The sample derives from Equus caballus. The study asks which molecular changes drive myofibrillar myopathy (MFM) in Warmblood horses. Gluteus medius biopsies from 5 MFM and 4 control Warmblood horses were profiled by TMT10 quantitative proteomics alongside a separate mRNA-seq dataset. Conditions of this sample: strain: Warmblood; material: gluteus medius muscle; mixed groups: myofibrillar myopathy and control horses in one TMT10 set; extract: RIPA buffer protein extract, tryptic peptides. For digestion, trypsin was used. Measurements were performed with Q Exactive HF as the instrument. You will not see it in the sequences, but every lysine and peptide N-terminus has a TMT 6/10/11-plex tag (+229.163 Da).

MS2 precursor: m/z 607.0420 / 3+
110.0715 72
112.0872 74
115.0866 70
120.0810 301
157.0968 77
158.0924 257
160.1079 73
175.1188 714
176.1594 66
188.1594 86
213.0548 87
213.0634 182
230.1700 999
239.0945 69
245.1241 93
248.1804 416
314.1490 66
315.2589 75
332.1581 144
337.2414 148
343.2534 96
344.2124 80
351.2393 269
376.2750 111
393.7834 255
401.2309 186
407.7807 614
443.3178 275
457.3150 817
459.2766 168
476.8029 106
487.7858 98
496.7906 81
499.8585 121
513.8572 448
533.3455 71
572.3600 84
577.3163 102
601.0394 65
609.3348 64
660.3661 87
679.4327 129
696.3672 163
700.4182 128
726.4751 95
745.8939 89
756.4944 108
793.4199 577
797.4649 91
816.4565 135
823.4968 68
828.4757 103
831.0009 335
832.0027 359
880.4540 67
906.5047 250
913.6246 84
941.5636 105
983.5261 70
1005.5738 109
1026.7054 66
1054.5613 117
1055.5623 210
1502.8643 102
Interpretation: NKLVLPSFISSR
Conf.: high
Mods: only the fixed ones
Explained intensity: 53%
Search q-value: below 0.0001
Order taken from the database: I9-S11
Fragment matches: 175.1188 y1 | 609.3348 y5 | 696.3672 y6 | 793.4199 y7 | 906.5047 y8 | 1005.5738 y9 | 344.2124 b1 | 351.2393 b2^2 | 407.7807 b3^2 | 913.6246 b4 | 457.3150 b4^2 | 1026.7054 b5 | 513.8572 b5^2 | 679.4327 b8^2 | 158.0924 y1-17 | 245.1241 y2-17 | 332.1581 y3-17 | 601.0394 prec-18^3 | 112.0872 R-17 immonium | 120.0810 F immonium | 230.1700 tag ion